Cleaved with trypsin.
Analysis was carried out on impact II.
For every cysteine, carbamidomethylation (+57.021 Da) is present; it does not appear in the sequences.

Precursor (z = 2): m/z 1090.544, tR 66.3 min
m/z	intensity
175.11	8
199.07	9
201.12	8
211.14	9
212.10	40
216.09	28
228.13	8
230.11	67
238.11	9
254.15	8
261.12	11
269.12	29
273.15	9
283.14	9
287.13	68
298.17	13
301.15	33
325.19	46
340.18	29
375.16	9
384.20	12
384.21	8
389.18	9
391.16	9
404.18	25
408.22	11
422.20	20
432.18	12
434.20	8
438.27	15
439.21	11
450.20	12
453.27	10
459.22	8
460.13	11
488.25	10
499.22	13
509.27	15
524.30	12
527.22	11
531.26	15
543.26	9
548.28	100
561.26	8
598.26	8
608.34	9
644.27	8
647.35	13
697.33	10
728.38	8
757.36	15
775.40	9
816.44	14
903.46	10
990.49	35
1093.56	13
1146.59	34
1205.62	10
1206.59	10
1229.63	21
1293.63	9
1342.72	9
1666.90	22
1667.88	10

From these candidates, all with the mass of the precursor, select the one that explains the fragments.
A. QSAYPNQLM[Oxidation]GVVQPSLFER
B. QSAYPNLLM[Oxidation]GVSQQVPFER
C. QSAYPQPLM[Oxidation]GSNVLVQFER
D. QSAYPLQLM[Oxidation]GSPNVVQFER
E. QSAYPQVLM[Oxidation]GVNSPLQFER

Candidate B: QSAYPNLLM[Oxidation]GVSQQVPFER. The b and y ions that match come to 3 for A, 10 for B, 3 for C, 3 for D and 6 for E.

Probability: 99%
Fragment ions: 175.11 = y1+ | 548.28 = y4+ | 647.35 = y5+ | 775.40 = y6+ | 903.46 = y7+ | 990.49 = y8+ | 1146.59 = y10+ | 1293.63 = y11+ | 216.09 = b2+ | 287.13 = b3+ | 450.20 = b4+ | 434.20 = y3-NH3+ | 531.26 = y4-NH3+ | 1229.63 = y11-CH4SO+ | 199.07 = b2-NH3+ | 269.12 = b3-H2O+ | 432.18 = b4-H2O+ | 644.27 = b6-NH3+ | 757.36 = b7-NH3+ | 325.19 = int. PNL | 438.27 = int. PNLL | 488.25 = int. YPNL